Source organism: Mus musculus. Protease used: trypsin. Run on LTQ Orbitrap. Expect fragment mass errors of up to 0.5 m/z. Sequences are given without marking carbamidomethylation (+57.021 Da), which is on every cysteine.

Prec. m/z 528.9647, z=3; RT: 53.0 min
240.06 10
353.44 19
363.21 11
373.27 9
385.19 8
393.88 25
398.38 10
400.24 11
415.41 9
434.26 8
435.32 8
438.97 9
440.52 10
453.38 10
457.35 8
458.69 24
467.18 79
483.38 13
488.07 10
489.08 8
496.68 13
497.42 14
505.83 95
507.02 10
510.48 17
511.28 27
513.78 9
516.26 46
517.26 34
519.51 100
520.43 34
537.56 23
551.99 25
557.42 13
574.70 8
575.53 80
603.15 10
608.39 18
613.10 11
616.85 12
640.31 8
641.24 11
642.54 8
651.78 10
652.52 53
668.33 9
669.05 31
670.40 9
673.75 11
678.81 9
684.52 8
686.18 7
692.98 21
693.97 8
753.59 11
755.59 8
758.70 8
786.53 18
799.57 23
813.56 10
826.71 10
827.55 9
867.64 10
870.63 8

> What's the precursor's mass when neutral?
The expression (m/z − 1.00728) × 3 evaluates to 1583.872 Da.

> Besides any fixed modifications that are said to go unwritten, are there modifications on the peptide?
Yes. Mods: a heavy SILAC label on R3 and a heavy SILAC label on K14.

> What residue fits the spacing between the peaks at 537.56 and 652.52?
That is a gap of 114.96, so it matches aspartate (D) (residue mass 115.03).

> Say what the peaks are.
353.44 -> y3; 537.56 -> y5; 652.52 -> y6; 799.57 -> y7; 457.35 -> y8^2; 505.83 -> y9^2; 692.98 -> y12^2; 575.53 -> b5; 786.53 -> b7; 393.88 -> b7^2; 467.18 -> b8^2; 673.75 -> b12^2; 519.51 -> y5-H2O; 557.42 -> b5-H2O; 520.43 -> y5-H2O iso1

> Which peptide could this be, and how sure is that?
SLR(+6)PDPNFDALISK(+6), 0.99

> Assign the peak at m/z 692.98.
The annotation at m/z 692.98 is y12^2, which stands for the last 12 residues (RPDPNFDALISK), charge 2+.

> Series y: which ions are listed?
y3, y5, y6, y7, y8, y9 and y12.